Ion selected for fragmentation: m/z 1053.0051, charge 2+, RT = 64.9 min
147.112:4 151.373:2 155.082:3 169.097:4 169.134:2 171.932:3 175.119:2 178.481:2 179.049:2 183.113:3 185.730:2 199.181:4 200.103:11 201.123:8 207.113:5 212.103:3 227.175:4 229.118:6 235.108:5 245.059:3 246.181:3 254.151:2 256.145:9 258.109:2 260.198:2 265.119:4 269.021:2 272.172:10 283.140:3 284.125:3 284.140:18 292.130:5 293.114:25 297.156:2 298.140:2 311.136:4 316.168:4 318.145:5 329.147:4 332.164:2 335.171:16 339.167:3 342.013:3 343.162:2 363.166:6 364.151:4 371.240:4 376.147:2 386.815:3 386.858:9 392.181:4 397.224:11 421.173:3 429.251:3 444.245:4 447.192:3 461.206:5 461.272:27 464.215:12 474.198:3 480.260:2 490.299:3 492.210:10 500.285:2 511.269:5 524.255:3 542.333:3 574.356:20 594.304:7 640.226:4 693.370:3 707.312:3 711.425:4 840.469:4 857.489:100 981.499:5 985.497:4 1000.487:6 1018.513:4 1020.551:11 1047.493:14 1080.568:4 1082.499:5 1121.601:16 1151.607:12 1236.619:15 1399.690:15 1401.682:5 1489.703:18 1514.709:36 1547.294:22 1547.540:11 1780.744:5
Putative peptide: AGAYEVDYDTYPWINTVK
How sure: high
Could also be: none
PTMs: none | Molecular formula: C98H137N21O31 | Explained intensity: 61% | Backbone bonds with an ion: 13 of 17 | Precursor neutral mass: 2103.996 Da | Residues whose order the peaks leave open: A1-A3, P12-W13, N15-T16
Fragment assignments: y1 at 147.112; internal TV-H2O at 183.113; b3 at 200.103; internal TV at 201.123; internal AY-CO at 207.113; internal EV at 229.118; internal AY at 235.108; y2 at 246.181; internal PW-CO at 256.145; internal TY at 265.119; internal PW at 284.140; internal GAY at 292.130; internal YE at 293.114; a4 at 335.171; b4 at 363.166; internal AYE at 364.151; internal YEV at 392.181; internal PWI at 397.224; internal GAYE at 421.173; y4-NH3 at 444.245; y4 at 461.272; a5 at 464.215; b5-H2O at 474.198; b5 at 492.210; internal PWIN at 511.269; y5 at 574.356; y7-NH3 at 840.469; y7 at 857.489; y8 at 1020.551; y9 at 1121.601; y10 at 1236.619; y11 at 1399.690; y12 at 1514.709

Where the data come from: Sample conditions: organism: Treponema phagedenis; material: cell pellet. Protease: trypsin. Instrument for these spectra: Q Exactive.